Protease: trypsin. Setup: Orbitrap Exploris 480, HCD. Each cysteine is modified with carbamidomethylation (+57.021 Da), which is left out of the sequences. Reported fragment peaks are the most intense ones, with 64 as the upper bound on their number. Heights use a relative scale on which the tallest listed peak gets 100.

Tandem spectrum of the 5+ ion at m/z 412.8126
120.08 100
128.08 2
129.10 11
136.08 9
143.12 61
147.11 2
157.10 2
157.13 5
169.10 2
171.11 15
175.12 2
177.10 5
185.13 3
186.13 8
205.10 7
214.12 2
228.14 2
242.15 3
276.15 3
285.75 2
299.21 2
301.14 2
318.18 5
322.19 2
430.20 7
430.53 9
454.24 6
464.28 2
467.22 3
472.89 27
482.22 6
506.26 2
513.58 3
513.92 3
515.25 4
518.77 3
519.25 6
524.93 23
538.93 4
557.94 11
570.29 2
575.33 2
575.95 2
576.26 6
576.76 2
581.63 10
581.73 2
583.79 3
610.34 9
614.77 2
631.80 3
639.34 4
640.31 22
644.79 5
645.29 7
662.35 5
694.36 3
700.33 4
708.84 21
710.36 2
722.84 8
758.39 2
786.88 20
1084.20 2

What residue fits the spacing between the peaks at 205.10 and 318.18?
They sit 113.08 apart, and that matches leucine or isoleucine (L/I) (residue mass 113.08).

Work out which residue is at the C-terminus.
K, lysine.

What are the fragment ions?
147.11 -> y(1) +K, 694.36 -> y(5), 454.24 -> y(7)++ +GR, 518.77 -> y(8)++ +E, 640.31 -> y(10)++ +NE, 708.84 -> y(11)++ +H, 472.89 -> y(11)+++, 786.88 -> y(13)++ +GV, 524.93 -> y(13)+++, 557.94 -> y(14)+++ +V, 581.63 -> y(15)+++ +A, 205.10 -> b(2) +FG, 318.18 -> b(3) +L, 129.10 -> y(1)-H2O, 631.80 -> y(10)-NH3++, 700.33 -> y(11)-NH3++, 177.10 -> a(2), 143.12 -> int GL-CO, 157.10 -> int VG, 157.13 -> int LA-CO, 171.11 -> int GL, 185.13 -> int LA, 228.14 -> int AVG, 242.15 -> int GLA, 120.08 -> imm. F

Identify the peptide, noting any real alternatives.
{"FGLAVGVHNEEGRDEFRK": "99%"}

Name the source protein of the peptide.
Nitrilase 1 (NIT1, P32961), residues 77 to 94; number of other genes with the same peptide: 2.

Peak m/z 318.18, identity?
At m/z 318.18 the ion is b(3), which denotes the first 3 residues (FGL), charge 1+.